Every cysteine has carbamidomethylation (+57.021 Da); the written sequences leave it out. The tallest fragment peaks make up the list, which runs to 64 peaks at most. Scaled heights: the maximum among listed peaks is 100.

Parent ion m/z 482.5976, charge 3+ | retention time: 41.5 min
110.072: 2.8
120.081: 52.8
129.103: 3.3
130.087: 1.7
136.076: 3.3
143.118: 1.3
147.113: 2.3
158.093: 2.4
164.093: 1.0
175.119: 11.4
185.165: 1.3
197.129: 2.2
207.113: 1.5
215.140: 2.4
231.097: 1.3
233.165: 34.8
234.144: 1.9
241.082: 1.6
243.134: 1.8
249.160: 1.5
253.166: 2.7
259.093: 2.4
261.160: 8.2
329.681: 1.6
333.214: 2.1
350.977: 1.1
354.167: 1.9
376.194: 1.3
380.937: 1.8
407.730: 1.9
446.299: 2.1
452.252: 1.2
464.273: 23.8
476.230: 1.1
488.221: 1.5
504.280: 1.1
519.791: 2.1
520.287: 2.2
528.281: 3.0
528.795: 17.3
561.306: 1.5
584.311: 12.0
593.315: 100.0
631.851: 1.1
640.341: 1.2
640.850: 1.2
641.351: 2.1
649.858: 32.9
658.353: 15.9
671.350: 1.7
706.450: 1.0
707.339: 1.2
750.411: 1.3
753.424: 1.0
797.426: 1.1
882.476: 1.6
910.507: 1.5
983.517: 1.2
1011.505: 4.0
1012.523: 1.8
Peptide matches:
- FLEELRPGSLER	near certain
Modifications: none
Chemical formula: C64H104N18O20
Precursor mass error: +2.4 ppm
Matched intensity: 85%
Bonds covered: 9 of 11
Species: Homo sapiens
Neutral mass: 1444.771 Da
Assignments:
- 593.315: y10++
- 120.081: imm F
- 233.165: a2
- 649.858: y11++
- 464.273: y8++
- 528.795: y9++
- 658.353: y6
- 584.311: y10-H2O++
- 175.119: y1
- 261.160: b2
- 528.281: internal-EELR
- 158.093: y1-NH3
- 215.140: internal-LE-CO
- 259.093: internal-EE
- 641.351: y11-NH3++
- 519.791: y9-H2O++
- 407.730: y7++
- 243.134: internal-LE
- 241.082: internal-EE-H2O
- 329.681: y6++
- 561.306: y5
- 910.507: y8-NH3
- 231.097: internal-EE-CO
- 640.850: y11-H2O++
- 640.341: y6-H2O
- 504.280: y4
- 797.426: y7-NH3

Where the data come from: Source organism: Homo sapiens. Spectra were acquired by HCD fragmentation.